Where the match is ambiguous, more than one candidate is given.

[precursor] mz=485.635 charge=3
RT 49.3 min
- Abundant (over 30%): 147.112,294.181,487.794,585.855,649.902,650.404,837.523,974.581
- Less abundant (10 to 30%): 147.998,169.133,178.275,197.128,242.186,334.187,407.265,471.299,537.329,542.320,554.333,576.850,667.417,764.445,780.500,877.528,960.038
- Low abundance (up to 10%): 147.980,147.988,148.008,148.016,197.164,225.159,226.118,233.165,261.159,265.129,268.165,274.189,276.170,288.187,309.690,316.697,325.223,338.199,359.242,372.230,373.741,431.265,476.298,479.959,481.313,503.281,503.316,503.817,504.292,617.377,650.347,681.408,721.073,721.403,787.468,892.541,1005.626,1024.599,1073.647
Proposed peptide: [+43.0058]-LKPVHGLIFLFK (85%)
Calculated mass: 1453.8809 Da | Backbone bonds with an ion: 11 of 11 | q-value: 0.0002 | Neutral mass: 1453.883 Da | Stretches of unproven order: none
Explained peaks: y1 147.112, y2 294.181, y3 407.265, y4 554.333, y5 667.417, y6 780.500, y7 837.523, y8 974.581, y8^2 487.794, y9 1073.647, y9^2 537.329, y10^2 585.855, y11^2 649.902, b4 481.313, b5^2 309.690, b6^2 338.199, y2-H2O 276.170, b2-NH3 268.165, p-NH3^3 479.959, PV-CO internal 169.133, PV internal 197.128, IF-CO internal 233.165, IF internal 261.159, KPV internal 325.223, PVH internal 334.187, GLIF internal 431.265, PVHGL internal 504.292, PVHGLI internal 617.377, y11^2 isotope 650.404

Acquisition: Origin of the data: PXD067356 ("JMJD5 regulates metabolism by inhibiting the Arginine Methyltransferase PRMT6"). The study covers Homo sapiens and Mus musculus. Sample details: genotype: JMJD5 wild type. The peptides result from digestion with trypsin. Fragment spectra were generated by HCD and measured on Orbitrap Fusion Lumos.